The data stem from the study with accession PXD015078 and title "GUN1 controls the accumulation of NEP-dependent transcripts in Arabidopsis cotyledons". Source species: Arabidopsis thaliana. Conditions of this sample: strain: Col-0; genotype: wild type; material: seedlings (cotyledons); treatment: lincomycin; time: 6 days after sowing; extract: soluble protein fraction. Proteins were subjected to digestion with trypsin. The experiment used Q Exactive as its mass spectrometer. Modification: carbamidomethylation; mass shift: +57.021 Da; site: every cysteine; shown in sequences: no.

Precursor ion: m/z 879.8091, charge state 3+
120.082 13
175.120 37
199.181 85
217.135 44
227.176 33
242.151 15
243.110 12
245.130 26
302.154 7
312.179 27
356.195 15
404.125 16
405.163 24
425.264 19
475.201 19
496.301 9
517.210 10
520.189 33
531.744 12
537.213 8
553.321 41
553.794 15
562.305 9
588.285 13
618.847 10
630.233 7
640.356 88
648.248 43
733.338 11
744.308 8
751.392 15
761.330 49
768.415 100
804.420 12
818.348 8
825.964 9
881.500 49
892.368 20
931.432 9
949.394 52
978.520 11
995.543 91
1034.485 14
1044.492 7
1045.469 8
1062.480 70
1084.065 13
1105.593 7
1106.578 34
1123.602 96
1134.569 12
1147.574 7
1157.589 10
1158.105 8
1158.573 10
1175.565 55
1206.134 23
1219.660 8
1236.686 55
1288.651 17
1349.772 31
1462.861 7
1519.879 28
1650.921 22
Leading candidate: ILPFCDQIMGLLIQNLQSGALHR [99%]
Mods: only the fixed ones
Chemical formula: C117H193N33O32S2
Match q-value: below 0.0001
Measured neutral mass: 2636.405 Da
Order not fixed by the main ion series: C5-I8
Peak assignments:
120.082 imm(F)
175.120 y(1)
199.181 a(2)
217.135 int(PF-CO)
227.176 b(2)
242.151 int(QI)
243.110 int(QN)
245.130 int(PF)
302.154 int(IMG)
312.179 y(2)
356.195 int(IQN)
404.125 int(CDQ)
405.163 int(PFC)
425.264 y(3)
496.301 y(4)
517.210 int(CDQI)
520.189 int(PFCD)
553.321 y(5)
553.794 y(10)-NH3²⁺
562.305 y(10)²⁺
618.847 y(11)²⁺
640.356 y(6)
648.248 int(PFCDQ)
751.392 y(7)-NH3
761.330 int(PFCDQI)
768.415 y(7)
804.420 y(21)³⁺
825.964 y(15)²⁺
881.500 y(8)
978.520 y(9)-NH3
995.543 y(9)
1084.065 y(19)²⁺
1105.593 y(10)-H2O
1106.578 y(10)-NH3
1123.602 y(10)
1147.574 a(10)
1157.589 y(20)²⁺
1175.565 b(10)
1206.134 y(21)²⁺
1219.660 y(11)-NH3
1236.686 y(11)
1288.651 b(11)
1349.772 y(12)
1462.861 y(13)
1519.879 y(14)
1650.921 y(15)